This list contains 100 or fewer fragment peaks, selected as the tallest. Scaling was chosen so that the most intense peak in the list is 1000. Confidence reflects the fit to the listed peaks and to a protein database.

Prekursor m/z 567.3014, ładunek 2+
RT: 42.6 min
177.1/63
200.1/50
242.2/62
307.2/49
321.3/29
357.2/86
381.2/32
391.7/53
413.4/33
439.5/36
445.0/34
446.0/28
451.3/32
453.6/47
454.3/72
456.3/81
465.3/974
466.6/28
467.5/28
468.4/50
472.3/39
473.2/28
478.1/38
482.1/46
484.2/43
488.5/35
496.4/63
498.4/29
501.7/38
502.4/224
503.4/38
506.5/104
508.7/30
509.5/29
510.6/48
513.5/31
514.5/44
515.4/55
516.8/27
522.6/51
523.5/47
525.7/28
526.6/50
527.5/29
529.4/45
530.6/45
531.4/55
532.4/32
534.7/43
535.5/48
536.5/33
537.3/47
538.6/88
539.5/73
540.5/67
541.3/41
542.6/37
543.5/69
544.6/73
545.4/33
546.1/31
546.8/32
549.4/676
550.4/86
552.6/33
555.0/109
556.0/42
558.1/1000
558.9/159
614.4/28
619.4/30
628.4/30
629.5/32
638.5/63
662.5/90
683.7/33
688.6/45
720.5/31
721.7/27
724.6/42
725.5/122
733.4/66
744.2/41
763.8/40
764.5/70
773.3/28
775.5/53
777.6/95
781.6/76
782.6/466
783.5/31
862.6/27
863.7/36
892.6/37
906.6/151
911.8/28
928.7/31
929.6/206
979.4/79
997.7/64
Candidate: GFFGSK(+8)PYSK(+8) (very strong)
Formula: C42[13C]12H76N8[15N]4O14
Precursor error: -0.5 ppm
Explained intensity: 42%
Backbone bonds with an ion: 6 of 9
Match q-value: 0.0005
Protein: Uracil-DNA glycosylase (ung, A6QEN4)
Species: Staphylococcus aureus
Marked peaks:
m/z 242.2: y2
m/z 381.2: a4
m/z 456.3: y8-H2O++
m/z 465.3: y8++
m/z 502.4: y4
m/z 503.4: y4 13C
m/z 558.1: precursor-H2O++
m/z 614.4: b6-H2O
m/z 638.5: y5
m/z 725.5: y6
m/z 764.5: y7-H2O
m/z 782.6: y7
m/z 783.5: y7 13C
m/z 892.6: b8
m/z 929.6: y8

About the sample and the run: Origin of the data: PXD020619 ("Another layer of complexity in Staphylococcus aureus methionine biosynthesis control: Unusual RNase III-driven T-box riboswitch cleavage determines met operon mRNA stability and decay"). Taxonomy: Staphylococcus aureus subsp. aureus str. Newman. Proteolysis: trypsin. For these spectra the fragmentation method was CID. MS2 resolution: low (0.5 m/z tolerance).